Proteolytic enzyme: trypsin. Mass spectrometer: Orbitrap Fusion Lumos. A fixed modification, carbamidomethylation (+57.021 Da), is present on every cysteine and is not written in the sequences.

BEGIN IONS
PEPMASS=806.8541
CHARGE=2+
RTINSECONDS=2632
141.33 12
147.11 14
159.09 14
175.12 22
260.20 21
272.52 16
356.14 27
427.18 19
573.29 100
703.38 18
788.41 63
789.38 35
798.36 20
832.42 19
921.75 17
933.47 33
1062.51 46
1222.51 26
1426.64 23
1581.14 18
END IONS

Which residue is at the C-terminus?
R (arginine).

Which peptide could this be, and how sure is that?
WGFCETEEEAAKR
Confidence: 0.99
Other candidates: nothing close

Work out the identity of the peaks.
1062.51 = y(9), 933.47 = y(8), 1222.51 = y(10), 1426.64 = y(12), 175.12 = y(1), 798.36 = p-NH3 2+, 832.42 = y(7), 703.38 = y(6), 159.09 = immonium W

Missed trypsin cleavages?
1 found, after K12.

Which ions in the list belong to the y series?
y1, y6, y7, y8, y9, y10 and y12.